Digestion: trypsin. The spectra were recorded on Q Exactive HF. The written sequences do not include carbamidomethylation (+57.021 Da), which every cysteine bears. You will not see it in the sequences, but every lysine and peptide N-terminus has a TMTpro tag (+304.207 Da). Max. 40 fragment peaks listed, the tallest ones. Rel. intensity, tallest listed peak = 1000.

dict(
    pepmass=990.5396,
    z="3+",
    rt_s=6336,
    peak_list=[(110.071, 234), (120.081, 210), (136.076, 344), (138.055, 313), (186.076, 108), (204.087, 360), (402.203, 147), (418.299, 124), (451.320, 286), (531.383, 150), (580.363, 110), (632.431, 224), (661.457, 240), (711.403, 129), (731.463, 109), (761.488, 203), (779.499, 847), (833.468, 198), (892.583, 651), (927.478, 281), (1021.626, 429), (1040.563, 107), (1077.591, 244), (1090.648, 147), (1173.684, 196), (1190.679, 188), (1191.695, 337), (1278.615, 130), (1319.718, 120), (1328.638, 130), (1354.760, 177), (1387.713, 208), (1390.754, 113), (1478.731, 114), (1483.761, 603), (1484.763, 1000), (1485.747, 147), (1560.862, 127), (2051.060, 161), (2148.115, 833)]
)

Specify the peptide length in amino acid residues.
Peptide length = 20 residues.

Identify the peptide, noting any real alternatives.
ILTFLESTYIPPSYISEMEK, probability 0.99

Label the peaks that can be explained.
ion	m/z
imm F	120.081
imm Y	136.076
b1	418.299
y1	451.320
b2	531.383
y2	580.363
b3	632.431
y3	711.403
b4-H2O	761.488
b4	779.499
b5	892.583
y5	927.478
b6	1021.626
y6	1040.563
b7-H2O	1090.648
b8-H2O	1191.695
b9-H2O	1354.760
y9	1387.713
y10	1484.763

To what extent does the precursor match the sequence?
The theoretical value, m/z 990.5408, yields a relative error of -1.2 ppm.

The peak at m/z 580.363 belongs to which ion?
m/z 580.363: y2, the last 2 residues (EK), charge 1+.

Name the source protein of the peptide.
Nuclear pore membrane glycoprotein 210 (Nup210, P11654), residues 179 to 198.